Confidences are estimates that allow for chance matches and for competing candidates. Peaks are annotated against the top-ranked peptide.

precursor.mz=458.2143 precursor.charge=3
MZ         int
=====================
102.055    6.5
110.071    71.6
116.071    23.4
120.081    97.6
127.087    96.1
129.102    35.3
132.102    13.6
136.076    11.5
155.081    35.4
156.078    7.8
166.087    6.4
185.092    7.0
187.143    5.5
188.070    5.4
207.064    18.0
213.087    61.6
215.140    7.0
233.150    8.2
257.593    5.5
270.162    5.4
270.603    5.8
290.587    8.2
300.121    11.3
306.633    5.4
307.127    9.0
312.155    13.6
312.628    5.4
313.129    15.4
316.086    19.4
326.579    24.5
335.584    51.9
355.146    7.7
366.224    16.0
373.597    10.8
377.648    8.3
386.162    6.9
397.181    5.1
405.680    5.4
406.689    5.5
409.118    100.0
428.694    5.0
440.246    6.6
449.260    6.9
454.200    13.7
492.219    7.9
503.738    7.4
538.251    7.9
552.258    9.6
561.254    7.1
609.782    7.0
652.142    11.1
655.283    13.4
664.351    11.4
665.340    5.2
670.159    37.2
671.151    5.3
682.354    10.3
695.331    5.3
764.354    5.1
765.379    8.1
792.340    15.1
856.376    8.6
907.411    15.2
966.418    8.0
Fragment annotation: y1 (116.07), y6 (695.33), y7++ (405.68), y8 (907.41), y8++ (454.20), y9++ (503.74), y10++ (561.25), y11++ (609.78), b2 (155.08), y7-H2O (792.34), y10-H2O++ (552.26), a2 (127.09), int PDV (312.16), int PDHAA (492.22), int PDHAAY (655.28), imm H (110.07), imm Y (136.08)
Peptide: GPPDVPDHAAYHP (99%)
Mods: none | Share of listed intensity explained: 33% | Cleavages seen: 7 of 12 | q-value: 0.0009

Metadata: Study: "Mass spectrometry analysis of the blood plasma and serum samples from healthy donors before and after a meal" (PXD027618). Derived from Homo sapiens. Recorded for this sample: material: blood serum; clinical group: healthy; extract: endogenous peptides (below 10 kDa ultrafiltrate, C18 desalted). Data were acquired on peptides that had not been treated with a protease. Measurements were performed with Q Exactive HF as the instrument.